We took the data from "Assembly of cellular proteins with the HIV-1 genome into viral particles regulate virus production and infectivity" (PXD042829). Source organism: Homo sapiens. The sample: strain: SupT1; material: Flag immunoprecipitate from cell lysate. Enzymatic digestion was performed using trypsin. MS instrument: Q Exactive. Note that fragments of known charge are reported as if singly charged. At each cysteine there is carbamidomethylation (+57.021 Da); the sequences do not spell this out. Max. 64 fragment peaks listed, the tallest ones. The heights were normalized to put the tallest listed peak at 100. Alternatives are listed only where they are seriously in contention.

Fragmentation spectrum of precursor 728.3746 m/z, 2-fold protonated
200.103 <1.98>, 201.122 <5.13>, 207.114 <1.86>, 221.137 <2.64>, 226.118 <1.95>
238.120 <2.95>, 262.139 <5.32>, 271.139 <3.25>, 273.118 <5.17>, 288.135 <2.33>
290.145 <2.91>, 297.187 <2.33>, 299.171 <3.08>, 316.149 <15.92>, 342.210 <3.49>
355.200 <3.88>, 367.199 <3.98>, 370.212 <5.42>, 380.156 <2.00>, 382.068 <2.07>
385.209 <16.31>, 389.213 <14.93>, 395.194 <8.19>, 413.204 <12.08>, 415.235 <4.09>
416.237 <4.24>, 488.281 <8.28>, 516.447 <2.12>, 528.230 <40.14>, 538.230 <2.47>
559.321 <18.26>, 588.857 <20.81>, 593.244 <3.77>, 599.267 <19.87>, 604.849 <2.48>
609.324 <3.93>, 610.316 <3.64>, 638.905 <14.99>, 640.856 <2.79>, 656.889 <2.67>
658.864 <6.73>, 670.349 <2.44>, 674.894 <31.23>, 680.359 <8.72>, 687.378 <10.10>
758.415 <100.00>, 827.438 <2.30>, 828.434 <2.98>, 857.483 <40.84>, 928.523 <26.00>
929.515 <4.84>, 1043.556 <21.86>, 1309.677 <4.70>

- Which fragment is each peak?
    200.103 internal-AQ
  201.122 internal-SL
  271.139 internal-AQA
  273.118 y2-NH3+
  290.145 y2+
  299.171 internal-VAQ
  316.149 internal-SLD
  385.209 a4+
  389.213 y3+
  395.194 b4-H2O+
  413.204 b4+
  488.281 y4+
  528.230 b5+
  559.321 y5+
  599.267 b6+
  670.349 y6-NH3+
  687.378 y6+
  758.415 y7+
  857.483 y8+
  928.523 y9+
  1043.556 y10+

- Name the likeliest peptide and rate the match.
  {"(-17.03)-QTSLDAVAQAVVDR": 0.99}

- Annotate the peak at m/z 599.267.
  Identity of m/z 599.267: b6+ - the first 6 residues (QTSLDA), charge 1+.

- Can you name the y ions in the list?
  y2, y3, y4, y5, y6, y7, y8, y9 and y10.